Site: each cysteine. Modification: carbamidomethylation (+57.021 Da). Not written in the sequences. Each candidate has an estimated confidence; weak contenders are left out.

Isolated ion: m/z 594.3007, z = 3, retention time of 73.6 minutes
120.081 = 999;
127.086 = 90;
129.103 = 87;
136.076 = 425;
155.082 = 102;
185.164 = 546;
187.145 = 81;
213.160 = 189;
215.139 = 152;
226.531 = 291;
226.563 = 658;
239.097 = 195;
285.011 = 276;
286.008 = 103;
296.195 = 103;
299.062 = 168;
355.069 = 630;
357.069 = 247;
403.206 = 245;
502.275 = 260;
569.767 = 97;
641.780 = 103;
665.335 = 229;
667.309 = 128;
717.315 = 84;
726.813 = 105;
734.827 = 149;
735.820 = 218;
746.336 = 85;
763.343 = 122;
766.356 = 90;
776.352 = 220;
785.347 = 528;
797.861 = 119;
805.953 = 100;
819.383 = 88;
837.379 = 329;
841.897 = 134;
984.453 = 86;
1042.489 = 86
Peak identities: y3 +NNR 403.21; y4 +V 502.28; y5 +Y 665.34; y7 +GD 837.38; y8 +F 984.45; y10(2+) +PG 569.77; b2 +LT 215.14; y6-NH3 763.34; b3-H2O 296.20; a2 187.15; immonium F 120.08; immonium Y 136.08
First choice: LTVIDTPGFGDYVNNR
ID confidence: fairly confident, 90%
Modifications: none
Monoisotopic mass: 1779.8792 Da
Mass error: +0.6 ppm
Explained intensity: 35%
Bond coverage: 7 of 15
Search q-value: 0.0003
Neutral mass: 1779.880 Da
Residues the ladder does not order: L1-T2, V3-T6, P7-G8, G10-D11, N14-R16

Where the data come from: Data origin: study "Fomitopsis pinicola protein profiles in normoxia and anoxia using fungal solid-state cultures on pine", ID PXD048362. The biological material was derived from Fomitopsis pinicola. The digestion used trypsin. Run on Orbitrap Exploris 480.